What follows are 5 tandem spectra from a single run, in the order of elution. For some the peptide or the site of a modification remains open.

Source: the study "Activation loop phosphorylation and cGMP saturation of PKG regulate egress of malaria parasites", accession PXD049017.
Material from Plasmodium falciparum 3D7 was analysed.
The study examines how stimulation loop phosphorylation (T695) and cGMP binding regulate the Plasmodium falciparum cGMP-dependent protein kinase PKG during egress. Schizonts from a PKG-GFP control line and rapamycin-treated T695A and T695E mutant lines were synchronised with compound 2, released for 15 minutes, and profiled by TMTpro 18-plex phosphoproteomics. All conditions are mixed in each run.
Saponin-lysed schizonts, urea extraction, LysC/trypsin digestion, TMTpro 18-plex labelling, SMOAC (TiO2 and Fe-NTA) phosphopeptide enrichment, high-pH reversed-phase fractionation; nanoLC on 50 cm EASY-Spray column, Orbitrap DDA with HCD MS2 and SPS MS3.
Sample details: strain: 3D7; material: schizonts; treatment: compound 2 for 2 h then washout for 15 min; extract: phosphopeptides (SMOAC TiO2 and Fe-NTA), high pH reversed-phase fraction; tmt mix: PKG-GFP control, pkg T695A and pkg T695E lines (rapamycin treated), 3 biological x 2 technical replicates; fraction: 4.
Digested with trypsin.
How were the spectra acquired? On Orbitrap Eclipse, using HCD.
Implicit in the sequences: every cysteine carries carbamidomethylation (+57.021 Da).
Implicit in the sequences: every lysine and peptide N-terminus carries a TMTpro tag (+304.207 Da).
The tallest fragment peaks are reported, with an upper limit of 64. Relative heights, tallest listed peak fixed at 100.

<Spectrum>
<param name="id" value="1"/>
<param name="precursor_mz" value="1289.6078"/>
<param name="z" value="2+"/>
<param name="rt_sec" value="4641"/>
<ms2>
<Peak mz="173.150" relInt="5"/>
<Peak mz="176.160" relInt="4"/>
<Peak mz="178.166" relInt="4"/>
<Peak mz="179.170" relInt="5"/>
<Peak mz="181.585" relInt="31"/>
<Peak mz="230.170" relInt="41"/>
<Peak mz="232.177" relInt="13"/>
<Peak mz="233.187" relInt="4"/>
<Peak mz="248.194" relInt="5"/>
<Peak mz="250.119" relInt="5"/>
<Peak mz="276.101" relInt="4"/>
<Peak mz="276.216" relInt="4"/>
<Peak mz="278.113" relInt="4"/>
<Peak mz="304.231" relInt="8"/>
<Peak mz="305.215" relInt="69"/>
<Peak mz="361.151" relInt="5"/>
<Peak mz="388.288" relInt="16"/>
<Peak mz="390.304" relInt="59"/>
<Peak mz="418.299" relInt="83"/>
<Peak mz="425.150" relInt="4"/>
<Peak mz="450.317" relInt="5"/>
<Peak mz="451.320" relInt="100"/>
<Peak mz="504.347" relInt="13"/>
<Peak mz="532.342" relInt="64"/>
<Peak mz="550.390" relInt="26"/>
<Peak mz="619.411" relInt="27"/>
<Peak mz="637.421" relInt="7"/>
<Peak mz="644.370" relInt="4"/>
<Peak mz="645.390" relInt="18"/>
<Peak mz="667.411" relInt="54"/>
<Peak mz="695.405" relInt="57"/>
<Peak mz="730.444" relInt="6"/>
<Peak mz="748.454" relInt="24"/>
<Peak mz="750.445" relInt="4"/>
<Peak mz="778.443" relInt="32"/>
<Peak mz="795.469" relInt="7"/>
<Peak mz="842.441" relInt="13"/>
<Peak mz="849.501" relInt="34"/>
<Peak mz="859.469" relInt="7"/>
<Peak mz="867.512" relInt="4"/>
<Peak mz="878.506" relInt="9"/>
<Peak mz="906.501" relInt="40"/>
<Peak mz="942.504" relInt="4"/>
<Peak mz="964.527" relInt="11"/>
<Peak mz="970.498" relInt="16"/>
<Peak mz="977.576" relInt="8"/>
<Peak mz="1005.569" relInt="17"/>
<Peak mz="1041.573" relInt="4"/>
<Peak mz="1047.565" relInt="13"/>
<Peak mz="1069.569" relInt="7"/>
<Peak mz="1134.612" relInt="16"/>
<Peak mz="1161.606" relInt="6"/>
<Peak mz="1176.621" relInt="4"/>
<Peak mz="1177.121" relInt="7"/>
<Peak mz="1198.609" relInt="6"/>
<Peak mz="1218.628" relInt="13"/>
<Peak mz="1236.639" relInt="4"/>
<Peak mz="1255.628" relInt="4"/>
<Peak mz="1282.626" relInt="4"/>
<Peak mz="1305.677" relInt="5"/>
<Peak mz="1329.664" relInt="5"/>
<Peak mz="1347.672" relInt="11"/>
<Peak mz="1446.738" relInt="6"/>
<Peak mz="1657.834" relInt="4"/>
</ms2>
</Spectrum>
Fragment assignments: y1 +K = 451.320, y2 +V = 550.390, b1 +I = 418.299, b2 +N = 532.342, b3 +Y = 695.405, b4 +M[+15.9949] = 842.441, b5 +Q = 970.498, b6 +V = 1069.569, b7 +E = 1198.609, b8 +G = 1255.628, y3-H3PO4 = 619.411, y4-H3PO4 = 748.454, y5-H3PO4 = 849.501, y6-H3PO4 = 964.527, y9-H3PO4 = 1282.626, b4-CH4SO = 778.443, b5-CH4SO = 906.501, b6-CH4SO = 1005.569, b7-CH4SO = 1134.612, b9-CH4SO = 1305.677, a1 = 390.304, a2 = 504.347, a3 = 667.411, a5 = 942.504, a6 = 1041.573, NY-CO internal = 250.119, M[+15.9949]Q internal = 276.101, NY internal = 278.113, NYM[+15.9949] internal = 425.150, tag ion = 305.215
Matches:
* INYM[+15.9949]QVEGNM[+15.9949]DTES[+79.9663]VK - low, 60%
* INYM[+15.9949]QVEGNM[+15.9949]DT[+79.9663]ESVK - very low, 35%
Localization is not certain.

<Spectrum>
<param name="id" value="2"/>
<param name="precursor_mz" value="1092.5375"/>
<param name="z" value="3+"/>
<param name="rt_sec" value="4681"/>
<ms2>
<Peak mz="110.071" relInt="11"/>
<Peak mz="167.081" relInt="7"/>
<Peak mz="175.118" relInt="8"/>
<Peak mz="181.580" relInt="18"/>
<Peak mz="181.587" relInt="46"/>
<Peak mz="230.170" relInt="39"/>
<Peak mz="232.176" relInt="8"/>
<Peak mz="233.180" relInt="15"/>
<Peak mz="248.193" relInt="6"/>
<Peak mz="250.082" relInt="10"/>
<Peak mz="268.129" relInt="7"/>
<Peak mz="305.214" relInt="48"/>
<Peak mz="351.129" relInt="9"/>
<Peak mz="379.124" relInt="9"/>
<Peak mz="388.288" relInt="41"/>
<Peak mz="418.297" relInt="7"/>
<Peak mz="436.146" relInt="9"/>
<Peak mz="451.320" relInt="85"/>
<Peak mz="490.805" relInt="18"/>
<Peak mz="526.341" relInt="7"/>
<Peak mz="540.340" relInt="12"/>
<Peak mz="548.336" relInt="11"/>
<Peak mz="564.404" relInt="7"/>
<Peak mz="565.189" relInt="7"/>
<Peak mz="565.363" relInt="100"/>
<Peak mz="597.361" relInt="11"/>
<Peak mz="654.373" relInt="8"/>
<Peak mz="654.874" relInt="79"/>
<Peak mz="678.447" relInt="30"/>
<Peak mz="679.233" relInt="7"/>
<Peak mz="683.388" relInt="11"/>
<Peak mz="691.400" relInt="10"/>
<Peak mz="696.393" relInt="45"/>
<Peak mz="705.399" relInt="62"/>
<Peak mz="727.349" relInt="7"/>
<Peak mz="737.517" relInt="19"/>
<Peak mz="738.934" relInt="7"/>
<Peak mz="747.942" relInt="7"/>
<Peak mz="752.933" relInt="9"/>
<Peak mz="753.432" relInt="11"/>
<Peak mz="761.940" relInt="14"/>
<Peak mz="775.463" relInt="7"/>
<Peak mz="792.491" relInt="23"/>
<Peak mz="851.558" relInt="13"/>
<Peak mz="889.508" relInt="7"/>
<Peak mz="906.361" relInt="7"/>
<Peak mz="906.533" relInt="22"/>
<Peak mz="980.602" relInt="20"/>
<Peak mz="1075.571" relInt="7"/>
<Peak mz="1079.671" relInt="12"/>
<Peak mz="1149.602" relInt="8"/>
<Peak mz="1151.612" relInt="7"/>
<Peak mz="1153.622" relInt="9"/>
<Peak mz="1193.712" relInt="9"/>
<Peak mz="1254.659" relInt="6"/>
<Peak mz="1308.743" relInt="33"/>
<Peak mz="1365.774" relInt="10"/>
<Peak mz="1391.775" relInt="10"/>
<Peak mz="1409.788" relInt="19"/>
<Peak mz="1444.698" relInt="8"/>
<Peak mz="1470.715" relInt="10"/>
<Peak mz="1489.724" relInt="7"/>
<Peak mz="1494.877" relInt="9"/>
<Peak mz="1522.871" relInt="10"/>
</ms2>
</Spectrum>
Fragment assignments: y1 +K = 451.320, y2 +N = 565.363, y3 +I = 678.447, y4 +N = 792.491, y5 +N = 906.533, b1 +K = 737.517, b2 +N = 851.558, b3 +E = 980.602, b3^2 = 490.805, b4 +V = 1079.671, b4^2 = 540.340, b5 +N = 1193.712, b5^2 = 597.361, b6 +D = 1308.743, b6^2 = 654.874, b7 +T = 1409.788, b7^2 = 705.399, b8 +I = 1522.871, b8^2 = 761.940, y2-NH3 = 548.336, y4-NH3 = 775.463, y5-NH3 = 889.508, y7-NH3 = 1075.571, b7-H2O = 1391.775, b7-H2O^2 = 696.393, b8-H2O^2 = 752.933, b8-NH3^2 = 753.432, a8 = 1494.877, tag ion = 305.214
Matches:
* KNEVNDTIPS[+79.9663]TS[+79.9663]EGENNINK - low, 40%
* KNEVNDTIPS[+79.9663]T[+79.9663]SEGENNINK - very low, 30%
* KNEVNDTIPST[+79.9663]S[+79.9663]EGENNINK - very low, 25%
Localization is not certain.

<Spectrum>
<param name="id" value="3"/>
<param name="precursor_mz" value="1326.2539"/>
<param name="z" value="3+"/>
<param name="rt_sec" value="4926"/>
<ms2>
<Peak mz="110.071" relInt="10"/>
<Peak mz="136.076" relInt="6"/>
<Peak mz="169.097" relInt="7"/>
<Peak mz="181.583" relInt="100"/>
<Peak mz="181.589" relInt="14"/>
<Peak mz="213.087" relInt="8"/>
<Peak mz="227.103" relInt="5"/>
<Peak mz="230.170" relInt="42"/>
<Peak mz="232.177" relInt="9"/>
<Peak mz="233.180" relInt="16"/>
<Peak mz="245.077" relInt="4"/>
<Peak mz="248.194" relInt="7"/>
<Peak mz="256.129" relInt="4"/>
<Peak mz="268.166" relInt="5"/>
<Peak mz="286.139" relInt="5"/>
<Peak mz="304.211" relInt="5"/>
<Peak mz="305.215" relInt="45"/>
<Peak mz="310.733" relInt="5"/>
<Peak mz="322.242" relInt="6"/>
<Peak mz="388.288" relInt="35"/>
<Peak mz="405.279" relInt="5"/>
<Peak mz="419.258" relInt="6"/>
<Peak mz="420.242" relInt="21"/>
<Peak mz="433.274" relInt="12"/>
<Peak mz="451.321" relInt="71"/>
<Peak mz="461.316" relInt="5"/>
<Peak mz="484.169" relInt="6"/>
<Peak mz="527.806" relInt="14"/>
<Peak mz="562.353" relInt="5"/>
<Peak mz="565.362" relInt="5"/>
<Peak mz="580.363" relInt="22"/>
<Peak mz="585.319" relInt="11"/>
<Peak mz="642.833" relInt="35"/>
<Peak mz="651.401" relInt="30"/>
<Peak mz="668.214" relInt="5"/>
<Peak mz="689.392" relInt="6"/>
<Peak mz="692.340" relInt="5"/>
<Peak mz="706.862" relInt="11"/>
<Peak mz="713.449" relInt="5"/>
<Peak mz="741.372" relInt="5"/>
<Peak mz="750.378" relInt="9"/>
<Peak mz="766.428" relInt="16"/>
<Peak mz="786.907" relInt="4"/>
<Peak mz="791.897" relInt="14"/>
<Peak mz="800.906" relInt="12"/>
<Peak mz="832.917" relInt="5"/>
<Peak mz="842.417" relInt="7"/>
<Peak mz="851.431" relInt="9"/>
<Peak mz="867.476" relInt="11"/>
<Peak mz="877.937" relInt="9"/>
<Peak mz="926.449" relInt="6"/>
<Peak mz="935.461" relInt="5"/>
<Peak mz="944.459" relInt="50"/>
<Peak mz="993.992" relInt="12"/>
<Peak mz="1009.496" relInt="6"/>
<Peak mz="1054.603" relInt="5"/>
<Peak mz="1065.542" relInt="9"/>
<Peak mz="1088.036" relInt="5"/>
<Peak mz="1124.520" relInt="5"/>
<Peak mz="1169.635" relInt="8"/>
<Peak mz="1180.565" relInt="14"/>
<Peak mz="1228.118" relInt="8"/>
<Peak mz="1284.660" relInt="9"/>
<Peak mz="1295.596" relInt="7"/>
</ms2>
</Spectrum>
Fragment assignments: y1 +K = 451.321, y2 +E = 580.363, y3 +A = 651.401, y4 +D = 766.428, y5 +T = 867.476, b1 +D = 420.242, b4 +KSD = 1054.603, b4^2 = 527.806, b5 +D = 1169.635, b5^2 = 585.319, b6 +D = 1284.660, b6^2 = 642.833, b7^2 +Q = 706.862, b8^2 +S = 750.378, b9^2 +T = 800.906, b10^2 +T = 851.431, b12^2 +AD = 944.459, b13^2 +V = 993.992, y2-H2O = 562.353, y7-H3PO4 = 1065.542, y8-H3PO4 = 1180.565, y9-H3PO4 = 1295.596, b8-H2O^2 = 741.372, b9-H2O^2 = 791.897, b10-H2O^2 = 842.417, b11-H2O^2 = 877.937, b12-H2O^2 = 935.461, ADV internal = 286.139, tag ion = 305.215
Matches:
* DKSDDDQSTTADVLS[+79.9663]TDTDDS[+79.9663]ETDAEK - very low, 35%
* DKSDDDQSTTADVLST[+79.9663]DTDDS[+79.9663]ETDAEK - very low, 25%
* DKSDDDQSTTADVLSTDT[+79.9663]DDS[+79.9663]ETDAEK - very low, 20%
* DKSDDDQS[+79.9663]TTADVLSTDTDDS[+79.9663]ETDAEK - very low, 10%
Localization is not certain.

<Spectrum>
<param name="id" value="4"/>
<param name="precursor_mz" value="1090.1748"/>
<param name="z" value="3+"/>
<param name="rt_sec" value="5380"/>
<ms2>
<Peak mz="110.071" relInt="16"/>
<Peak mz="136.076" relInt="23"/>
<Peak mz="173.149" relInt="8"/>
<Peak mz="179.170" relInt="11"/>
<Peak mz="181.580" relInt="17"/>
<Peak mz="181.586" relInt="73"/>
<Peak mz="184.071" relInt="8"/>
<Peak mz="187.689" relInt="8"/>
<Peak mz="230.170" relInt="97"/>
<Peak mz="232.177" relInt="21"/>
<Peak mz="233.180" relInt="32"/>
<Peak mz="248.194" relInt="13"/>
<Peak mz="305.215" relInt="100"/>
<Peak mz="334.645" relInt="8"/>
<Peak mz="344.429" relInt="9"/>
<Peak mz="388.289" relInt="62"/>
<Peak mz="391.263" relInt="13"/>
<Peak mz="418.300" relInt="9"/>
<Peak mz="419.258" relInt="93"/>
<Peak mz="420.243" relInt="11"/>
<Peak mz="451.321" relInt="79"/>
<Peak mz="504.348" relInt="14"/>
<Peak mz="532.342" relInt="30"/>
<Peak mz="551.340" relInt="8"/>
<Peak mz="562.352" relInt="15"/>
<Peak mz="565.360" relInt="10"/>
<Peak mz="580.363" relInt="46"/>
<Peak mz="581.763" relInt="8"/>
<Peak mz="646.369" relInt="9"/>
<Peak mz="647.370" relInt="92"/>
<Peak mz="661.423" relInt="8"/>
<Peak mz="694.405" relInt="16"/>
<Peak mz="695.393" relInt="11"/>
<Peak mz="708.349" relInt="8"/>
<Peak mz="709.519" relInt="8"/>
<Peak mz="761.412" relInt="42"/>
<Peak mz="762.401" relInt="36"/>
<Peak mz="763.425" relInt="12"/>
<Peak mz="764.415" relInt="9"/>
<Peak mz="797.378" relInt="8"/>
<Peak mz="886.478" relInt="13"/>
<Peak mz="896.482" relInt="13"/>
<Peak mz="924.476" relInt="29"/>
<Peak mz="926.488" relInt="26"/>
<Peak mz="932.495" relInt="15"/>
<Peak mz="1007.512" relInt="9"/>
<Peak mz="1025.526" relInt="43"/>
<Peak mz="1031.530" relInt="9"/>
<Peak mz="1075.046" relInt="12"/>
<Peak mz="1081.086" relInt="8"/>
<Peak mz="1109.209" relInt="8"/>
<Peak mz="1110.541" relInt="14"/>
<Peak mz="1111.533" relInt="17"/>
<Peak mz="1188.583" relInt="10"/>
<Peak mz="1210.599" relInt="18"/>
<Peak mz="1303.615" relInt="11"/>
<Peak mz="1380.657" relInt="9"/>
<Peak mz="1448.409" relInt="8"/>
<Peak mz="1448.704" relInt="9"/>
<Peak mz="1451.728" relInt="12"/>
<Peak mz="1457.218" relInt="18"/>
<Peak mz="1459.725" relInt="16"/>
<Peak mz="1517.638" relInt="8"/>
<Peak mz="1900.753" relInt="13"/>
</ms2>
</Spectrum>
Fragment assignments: y1 +K = 451.321, y2 +E = 580.363, y3 +N = 694.405, b1 +N = 419.258, b2 +L = 532.342, b3 +D = 647.370, b4 +N = 761.412, b5 +Y = 924.476, b6 +T = 1025.526, b7 +Y = 1188.583, b10^2 +NEK = 932.495, y2-H2O = 562.352, y4-H3PO4 = 763.425, y5-H3PO4 = 926.488, b6-H2O = 1007.512, a1 = 391.263, a2 = 504.348, a5 = 896.482, EKV internal = 661.423, immonium Y = 136.076, tag ion = 305.215
Matches:
* NLDNYTYNEKVS[+79.9663]DYS[+79.9663]NEK - fairly high, 85%
Monoisotopic mass: 3267.5196 Da
Precursor error: -5.2 ppm
Residues the ladder does not order: N8-K10, V11-S15

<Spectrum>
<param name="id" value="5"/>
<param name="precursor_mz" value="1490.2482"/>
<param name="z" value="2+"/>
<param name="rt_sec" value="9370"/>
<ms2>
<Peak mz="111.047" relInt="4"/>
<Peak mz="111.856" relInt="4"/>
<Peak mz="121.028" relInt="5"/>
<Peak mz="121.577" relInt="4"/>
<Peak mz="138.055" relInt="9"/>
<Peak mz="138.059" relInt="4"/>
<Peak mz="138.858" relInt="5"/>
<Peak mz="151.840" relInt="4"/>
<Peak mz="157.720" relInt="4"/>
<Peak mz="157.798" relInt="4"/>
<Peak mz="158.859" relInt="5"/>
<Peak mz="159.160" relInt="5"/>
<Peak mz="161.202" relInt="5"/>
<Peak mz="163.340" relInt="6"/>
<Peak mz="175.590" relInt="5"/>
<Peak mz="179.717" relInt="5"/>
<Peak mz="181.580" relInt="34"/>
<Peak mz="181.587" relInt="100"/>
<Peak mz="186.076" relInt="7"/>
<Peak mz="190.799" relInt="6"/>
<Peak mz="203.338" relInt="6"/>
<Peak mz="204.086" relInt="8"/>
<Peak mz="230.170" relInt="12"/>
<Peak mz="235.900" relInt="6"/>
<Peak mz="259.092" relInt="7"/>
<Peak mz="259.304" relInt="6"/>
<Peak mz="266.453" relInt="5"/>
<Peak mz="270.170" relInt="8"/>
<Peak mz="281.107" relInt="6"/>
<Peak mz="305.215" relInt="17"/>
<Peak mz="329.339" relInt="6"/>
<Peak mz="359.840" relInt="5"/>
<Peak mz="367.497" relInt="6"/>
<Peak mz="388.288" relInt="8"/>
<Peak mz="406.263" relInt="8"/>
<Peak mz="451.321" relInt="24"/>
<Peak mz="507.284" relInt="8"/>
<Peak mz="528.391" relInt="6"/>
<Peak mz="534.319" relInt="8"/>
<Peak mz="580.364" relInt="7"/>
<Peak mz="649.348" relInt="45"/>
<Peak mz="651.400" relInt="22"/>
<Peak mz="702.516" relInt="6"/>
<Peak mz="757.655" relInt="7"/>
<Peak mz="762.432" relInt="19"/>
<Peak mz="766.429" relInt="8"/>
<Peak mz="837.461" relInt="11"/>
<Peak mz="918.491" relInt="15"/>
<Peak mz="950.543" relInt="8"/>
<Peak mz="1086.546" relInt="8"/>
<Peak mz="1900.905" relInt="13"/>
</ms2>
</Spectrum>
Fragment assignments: y1 +K = 451.321, y2 +E = 580.364, y3 +A = 651.400, y4 +D = 766.429, y5 +A = 837.461, y6 +L = 950.543, b1 +T = 406.263, b2 +Q = 534.319, b3 +D = 649.348, b4 +I = 762.432, b6-H3PO4 = 918.491, tag ion = 305.215
Matches:
* TQDISS[+79.9663]ISDEDIDIILADAEK - low, 40%
* TQDIS[+79.9663]SISDEDIDIILADAEK - very low, 35%
* TQDISSIS[+79.9663]DEDIDIILADAEK - very low, 20%
Localization is not certain.